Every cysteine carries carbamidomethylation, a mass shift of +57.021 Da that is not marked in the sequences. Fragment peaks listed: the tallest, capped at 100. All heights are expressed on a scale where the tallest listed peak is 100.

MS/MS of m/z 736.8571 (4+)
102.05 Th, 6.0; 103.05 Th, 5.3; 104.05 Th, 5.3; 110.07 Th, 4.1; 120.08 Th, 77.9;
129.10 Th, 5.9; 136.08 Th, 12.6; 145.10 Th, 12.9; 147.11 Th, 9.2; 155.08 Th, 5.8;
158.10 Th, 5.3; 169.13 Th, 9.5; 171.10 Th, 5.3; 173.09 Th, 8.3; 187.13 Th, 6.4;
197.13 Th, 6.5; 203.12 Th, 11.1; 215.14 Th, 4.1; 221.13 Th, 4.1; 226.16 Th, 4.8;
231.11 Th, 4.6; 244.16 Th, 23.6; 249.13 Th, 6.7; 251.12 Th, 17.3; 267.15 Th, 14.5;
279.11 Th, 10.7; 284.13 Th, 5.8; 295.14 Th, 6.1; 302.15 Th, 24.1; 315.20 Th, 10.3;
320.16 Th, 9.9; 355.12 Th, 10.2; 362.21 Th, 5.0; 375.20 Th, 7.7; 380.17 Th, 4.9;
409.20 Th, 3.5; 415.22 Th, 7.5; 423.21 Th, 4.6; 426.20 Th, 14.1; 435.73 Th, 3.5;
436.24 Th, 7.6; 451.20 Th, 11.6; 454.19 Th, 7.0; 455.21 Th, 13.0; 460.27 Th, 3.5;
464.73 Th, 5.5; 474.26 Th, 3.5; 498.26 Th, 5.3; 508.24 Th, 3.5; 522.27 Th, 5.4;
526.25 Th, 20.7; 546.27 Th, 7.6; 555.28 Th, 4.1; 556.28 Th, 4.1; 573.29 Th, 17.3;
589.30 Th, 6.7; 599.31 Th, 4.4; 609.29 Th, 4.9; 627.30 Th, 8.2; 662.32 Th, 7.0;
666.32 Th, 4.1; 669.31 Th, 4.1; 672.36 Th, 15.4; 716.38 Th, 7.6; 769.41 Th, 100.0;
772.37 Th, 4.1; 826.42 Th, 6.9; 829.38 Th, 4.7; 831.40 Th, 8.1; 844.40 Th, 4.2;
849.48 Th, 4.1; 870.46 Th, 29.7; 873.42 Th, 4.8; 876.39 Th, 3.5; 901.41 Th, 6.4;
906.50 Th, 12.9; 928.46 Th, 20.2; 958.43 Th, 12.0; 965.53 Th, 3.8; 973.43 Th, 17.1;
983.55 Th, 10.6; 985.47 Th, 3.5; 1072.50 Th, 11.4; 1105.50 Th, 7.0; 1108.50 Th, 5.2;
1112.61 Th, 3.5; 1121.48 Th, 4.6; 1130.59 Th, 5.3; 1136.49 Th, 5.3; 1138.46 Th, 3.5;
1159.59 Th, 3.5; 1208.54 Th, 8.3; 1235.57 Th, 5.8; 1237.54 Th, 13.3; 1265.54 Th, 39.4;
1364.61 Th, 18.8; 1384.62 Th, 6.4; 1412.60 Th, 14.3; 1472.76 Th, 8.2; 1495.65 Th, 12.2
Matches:
#1 ATFMVGSYGPRPEEYEFLTPVEEAPK: high
Calculated mass: 2943.4001 Da; Mass error: -0.3 ppm; Share of listed intensity explained: 51%; Measured neutral mass: 2943.399 Da; Order not fixed by the main ion series: A1-T2, V5-E16
Matched peaks: 147.11 y1, 244.16 y2, 315.20 y3, 158.10 y3 2+, 573.29 y5, 672.36 y6, 769.41 y7, 870.46 y8, 435.73 y8 2+, 983.55 y9, 1130.59 y10, 173.09 b2, 320.16 b3, 451.20 b4, 129.10 y1-H2O, 226.16 y2-H2O, 555.28 y5-H2O, 965.53 y9-H2O, 1112.61 y10-H2O, 155.08 b2-H2O, 302.15 b3-H2O, 145.10 a2, 215.14 internal LT, 221.13 internal TF-CO, 231.11 internal TF-H2O, 249.13 internal TF, 251.12 internal FM-CO, 279.11 internal FM, 362.21 internal FLT, 455.21 internal PVEE, 526.25 internal PVEEA, 772.37 internal PRPEEY, 102.05 Imm-E, 104.05 Imm-M, 120.08 Imm-F, 136.08 Imm-Y

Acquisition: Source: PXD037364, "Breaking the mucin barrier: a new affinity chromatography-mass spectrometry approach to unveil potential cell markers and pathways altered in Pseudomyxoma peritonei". The study covers Homo sapiens and Trypanosoma cruzi cruzi. enzyme=trypsin. The data come from TripleTOF 6600.